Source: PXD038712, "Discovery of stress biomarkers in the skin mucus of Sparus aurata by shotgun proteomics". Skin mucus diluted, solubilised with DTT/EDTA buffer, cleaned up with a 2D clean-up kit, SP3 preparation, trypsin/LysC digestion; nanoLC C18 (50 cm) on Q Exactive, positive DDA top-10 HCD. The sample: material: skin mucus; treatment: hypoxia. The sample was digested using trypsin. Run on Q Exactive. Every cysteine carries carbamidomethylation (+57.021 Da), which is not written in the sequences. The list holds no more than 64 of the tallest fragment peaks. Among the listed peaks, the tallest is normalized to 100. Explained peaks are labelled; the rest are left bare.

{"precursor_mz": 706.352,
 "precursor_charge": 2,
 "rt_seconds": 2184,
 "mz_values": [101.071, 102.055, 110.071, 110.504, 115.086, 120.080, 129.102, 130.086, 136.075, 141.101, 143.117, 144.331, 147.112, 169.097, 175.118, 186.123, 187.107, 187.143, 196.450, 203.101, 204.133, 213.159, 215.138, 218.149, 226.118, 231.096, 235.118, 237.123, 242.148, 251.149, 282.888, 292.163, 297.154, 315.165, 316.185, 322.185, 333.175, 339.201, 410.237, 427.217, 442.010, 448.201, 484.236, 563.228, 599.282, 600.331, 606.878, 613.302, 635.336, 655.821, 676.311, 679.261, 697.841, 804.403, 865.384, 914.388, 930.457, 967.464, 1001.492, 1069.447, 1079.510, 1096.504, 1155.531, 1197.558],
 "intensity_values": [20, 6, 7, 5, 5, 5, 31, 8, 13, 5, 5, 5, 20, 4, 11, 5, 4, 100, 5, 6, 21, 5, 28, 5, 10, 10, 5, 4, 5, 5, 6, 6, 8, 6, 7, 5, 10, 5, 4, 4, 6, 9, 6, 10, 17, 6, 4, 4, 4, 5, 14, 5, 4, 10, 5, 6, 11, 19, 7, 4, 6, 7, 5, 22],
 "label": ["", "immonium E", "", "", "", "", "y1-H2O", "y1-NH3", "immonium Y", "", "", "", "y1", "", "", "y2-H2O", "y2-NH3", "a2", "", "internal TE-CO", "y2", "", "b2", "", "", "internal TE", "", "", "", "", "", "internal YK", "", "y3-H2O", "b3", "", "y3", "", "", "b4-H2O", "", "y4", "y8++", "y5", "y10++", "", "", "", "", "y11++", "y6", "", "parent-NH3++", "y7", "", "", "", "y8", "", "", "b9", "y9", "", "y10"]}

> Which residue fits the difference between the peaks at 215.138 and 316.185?
Observed difference: 101.047. Matching residue: threonine (T). Residue mass: 101.048.

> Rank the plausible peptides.
TITEYKIDDEGK
Confidence: 0.99

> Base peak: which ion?
m/z 187.143 is due to a2, that is, the first 2 residues (TI), charge 1+, minus CO.